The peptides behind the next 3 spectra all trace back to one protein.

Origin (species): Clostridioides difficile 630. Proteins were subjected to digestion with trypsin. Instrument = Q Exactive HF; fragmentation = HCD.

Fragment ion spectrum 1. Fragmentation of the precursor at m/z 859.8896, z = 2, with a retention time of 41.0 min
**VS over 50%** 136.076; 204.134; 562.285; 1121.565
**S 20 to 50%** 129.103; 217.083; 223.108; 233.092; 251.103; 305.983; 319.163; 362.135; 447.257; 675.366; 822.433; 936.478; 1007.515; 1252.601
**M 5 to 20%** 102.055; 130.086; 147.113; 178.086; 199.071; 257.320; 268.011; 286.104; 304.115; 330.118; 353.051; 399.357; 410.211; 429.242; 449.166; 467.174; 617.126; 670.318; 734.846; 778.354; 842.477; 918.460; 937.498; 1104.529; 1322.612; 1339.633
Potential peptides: {"YSESMNANFIDKDGK": "99%"}
Annotated peaks: 147.113 y1, 204.134 y2, 319.163 y3, 447.257 y4, 562.285 y5, 675.366 y6, 822.433 y7, 936.478 y8, 1007.515 y9, 1121.565 y10, 1252.601 y11, 1339.633 y12, 670.318 y12++, 734.846 y13++, 778.354 y14++, 251.103 b2, 467.174 b4, 129.103 y1-H2O, 130.086 y1-NH3, 429.242 y4-H2O, 918.460 y8-H2O, 1104.529 y10-NH3, 1322.612 y12-NH3, 233.092 b2-H2O, 362.135 b3-H2O, 449.166 b4-H2O, 223.108 a2, 199.071 internal SE-H2O, 217.083 internal SE, 286.104 internal SES-H2O, 304.115 internal SES, 102.055 Imm-E, 136.076 Imm-Y

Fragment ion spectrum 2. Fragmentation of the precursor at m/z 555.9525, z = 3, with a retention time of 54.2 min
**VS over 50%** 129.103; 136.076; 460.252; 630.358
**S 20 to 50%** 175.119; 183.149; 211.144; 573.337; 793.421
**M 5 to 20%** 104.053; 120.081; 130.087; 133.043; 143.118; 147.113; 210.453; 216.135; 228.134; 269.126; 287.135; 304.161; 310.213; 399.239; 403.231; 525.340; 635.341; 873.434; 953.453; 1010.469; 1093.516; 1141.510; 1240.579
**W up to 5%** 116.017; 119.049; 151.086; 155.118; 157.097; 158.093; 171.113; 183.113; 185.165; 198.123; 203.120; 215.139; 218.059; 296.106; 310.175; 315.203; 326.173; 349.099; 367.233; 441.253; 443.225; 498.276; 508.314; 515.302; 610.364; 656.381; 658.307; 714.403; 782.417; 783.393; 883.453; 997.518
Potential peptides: {"SKPIVMGC(cam)YGIGVER": "95%"}
Annotated peaks: 175.119 y1, 304.161 y2, 403.231 y3, 460.252 y4, 573.337 y5, 630.358 y6, 793.421 y7, 953.453 y8, 1010.469 y9, 1141.510 y10, 1240.579 y11, 216.135 b2, 157.097 b3++, 525.340 b5, 656.381 b6, 873.434 b8, 1093.516 b10, 158.093 y1-NH3, 287.135 y2-NH3, 443.225 y4-NH3, 198.123 b2-H2O, 508.314 b5-NH3, 143.118 internal GI-CO, 171.113 internal GI, 183.149 internal PI-CO, 211.144 internal PI, 218.059 internal GC(cam), 228.134 internal GIG, 310.213 internal PIV, 349.099 internal MGC(cam), 441.253 internal PIVM, 498.276 internal PIVMG, 658.307 internal PIVMGC(cam), 104.053 Imm-M, 133.043 Imm-C(cam), 136.076 Imm-Y

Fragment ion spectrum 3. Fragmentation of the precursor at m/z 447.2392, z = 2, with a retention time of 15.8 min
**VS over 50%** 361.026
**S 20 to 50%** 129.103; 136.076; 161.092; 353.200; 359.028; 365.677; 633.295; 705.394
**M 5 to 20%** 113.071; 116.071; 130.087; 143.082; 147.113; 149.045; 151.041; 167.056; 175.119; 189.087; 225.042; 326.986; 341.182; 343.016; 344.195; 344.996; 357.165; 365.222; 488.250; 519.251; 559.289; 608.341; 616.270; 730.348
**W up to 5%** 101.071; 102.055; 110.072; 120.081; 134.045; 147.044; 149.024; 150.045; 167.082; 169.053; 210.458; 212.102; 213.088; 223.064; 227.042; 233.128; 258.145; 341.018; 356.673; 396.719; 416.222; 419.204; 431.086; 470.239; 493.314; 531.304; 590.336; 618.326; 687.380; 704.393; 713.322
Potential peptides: {"TSPDKFAK": "99%"}
Annotated peaks: 147.113 y1, 365.222 y3, 493.314 y4, 608.341 y5, 705.394 y6, 353.200 y6++, 396.719 y7++, 189.087 b2, 129.103 y1-H2O, 130.087 y1-NH3, 590.336 y5-H2O, 687.380 y6-H2O, 344.195 y6-H2O++, 730.348 b7-NH3, 365.677 b7-NH3++, 161.092 a2, 258.145 a3, 341.182 internal PDK, 488.250 internal PDKF, 559.289 internal PDKFA, 120.081 Imm-F

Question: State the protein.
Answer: Proline--tRNA ligase 1 (proS1, Q18CD2).

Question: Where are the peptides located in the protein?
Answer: TSPDKFAK (271-278), YSESMNANFIDKDGK (416-430), SKPIVMGCYGIGVER (431-445).

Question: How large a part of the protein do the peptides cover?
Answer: The peptides include 38 of the 571 residues of the protein (7%).